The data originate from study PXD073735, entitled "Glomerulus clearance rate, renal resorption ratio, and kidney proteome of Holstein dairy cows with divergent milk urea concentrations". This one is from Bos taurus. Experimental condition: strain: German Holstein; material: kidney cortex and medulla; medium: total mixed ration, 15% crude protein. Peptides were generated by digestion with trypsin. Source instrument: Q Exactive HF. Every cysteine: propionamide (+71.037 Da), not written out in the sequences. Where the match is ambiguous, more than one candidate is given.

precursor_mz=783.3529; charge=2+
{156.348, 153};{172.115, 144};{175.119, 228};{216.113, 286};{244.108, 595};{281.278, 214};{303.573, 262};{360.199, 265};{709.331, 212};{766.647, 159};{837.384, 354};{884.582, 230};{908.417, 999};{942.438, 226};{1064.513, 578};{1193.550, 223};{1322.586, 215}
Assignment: GWEEGVAQM[Dioxidation]SVGQR
Certainty: good, 85%
Modified residues: dioxidation on M9 | Elemental formula: C64H100N20O24S | Calculated monoisotopic mass: 1564.6940 Da | Precursor error: -1.8 ppm | Explained intensity: 74% | Backbone bonds with an ion: 8 of 13 | Organism: Bos taurus | Neutral mass: 1564.691 Da
Peak annotations:
175.119 y1
360.199 y3
709.331 y6
837.384 y7
908.417 y8
1064.513 y10
1193.550 y11
1322.586 y12
244.108 b2
216.113 a2